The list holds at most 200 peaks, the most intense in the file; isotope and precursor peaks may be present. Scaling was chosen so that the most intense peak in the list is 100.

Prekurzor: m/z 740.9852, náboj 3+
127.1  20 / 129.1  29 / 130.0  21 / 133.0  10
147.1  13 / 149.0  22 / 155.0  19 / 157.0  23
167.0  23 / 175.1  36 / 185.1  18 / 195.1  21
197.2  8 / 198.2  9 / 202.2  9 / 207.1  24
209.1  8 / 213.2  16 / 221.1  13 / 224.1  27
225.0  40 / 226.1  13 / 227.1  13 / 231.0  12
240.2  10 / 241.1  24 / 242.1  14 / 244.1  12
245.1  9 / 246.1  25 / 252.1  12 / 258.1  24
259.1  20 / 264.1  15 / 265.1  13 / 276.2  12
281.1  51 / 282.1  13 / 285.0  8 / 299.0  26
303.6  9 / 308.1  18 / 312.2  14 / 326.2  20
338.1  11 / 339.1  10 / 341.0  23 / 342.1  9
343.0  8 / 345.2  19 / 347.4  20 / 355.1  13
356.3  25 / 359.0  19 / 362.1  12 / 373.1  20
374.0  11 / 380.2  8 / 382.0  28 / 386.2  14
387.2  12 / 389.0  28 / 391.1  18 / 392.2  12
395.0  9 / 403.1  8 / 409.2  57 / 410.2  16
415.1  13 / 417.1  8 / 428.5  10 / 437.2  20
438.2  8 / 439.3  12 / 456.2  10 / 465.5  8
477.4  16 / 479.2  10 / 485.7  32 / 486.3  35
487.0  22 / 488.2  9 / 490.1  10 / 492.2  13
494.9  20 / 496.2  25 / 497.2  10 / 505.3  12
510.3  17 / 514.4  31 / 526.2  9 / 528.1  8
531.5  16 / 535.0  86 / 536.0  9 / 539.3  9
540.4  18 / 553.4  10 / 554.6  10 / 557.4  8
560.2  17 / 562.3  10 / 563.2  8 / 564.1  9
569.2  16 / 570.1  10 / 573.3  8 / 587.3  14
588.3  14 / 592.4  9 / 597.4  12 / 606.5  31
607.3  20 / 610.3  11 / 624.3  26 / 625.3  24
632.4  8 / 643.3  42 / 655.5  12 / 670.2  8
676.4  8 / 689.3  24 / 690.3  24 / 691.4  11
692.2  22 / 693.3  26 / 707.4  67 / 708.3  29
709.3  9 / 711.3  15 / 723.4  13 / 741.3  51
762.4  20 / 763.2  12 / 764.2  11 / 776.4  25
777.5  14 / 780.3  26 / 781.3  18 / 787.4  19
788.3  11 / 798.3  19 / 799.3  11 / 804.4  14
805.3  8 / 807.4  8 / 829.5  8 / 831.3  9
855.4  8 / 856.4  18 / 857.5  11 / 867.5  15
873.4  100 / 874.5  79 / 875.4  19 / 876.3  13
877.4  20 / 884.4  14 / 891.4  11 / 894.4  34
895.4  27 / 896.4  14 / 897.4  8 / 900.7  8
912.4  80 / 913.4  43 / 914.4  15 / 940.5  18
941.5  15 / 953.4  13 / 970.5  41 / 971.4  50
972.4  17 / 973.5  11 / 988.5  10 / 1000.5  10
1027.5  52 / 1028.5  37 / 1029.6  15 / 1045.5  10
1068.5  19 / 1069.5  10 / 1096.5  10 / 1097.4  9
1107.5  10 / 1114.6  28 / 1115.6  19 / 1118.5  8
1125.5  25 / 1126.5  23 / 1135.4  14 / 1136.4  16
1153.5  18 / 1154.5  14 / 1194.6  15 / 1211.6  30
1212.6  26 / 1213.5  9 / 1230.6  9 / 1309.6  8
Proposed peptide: HSTPSNSSNPSGPPS[Phospho]PNSPHR - likely, 70%; else HSTPSNSSNPSGPPSPNS[Phospho]PHR - long shot, 30%
Source protein: Serine/threonine-protein kinase MRCK beta (Cdc42bpb, Q7TT50); Location: 1678-1698
Fragment matches, assuming the first: 175.1: y_1 | 312.2: y_2 | 409.2: y_3 | 496.2: y_4 | 610.3: y_5 | 707.4: y_6 | 971.4: y_8 | 1068.5: y_9 | 535.0: y_9++ | 1125.5: y_10 | 1309.6: y_12 | 655.5: y_12++ | 225.0: b_2 | 326.2: b_3 | 510.3: b_5 | 624.3: b_6 | 711.3: b_7 | 798.3: b_8 | 912.4: b_9 | 505.3: b_10++ | 1096.5: b_11 | 1153.5: b_12 | 776.4: y_7-H3PO4 | 873.4: y_8-H3PO4 | 970.5: y_9-H3PO4 | 1027.5: y_10-H3PO4 | 514.4: y_10-H3PO4++ | 207.1: b_2-H2O | 308.1: b_3-H2O | 492.2: b_5-H2O | 693.3: b_7-H2O | 894.4: b_9-H2O | 197.2: a_2 | 606.5: y_12-H3PO4++ or y_11++ | 856.4: y_16++ or y_7-H2O | 410.2: y_3 M+1 | 497.2: y_4 M+1 | 708.3: y_6 M+1 | 777.5: y_7-H3PO4 M+1 | 913.4: b_9 M+1 | 972.4: y_8 M+1 | 1028.5: y_10-H3PO4 M+1 | 1069.5: y_9 M+1 | 1154.5: b_12 M+1

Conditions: Organism: Mus musculus. Tandem mass spectra were obtained on Orbitrap Fusion Lumos. Fragment m/z values are accurate only to about 0.5.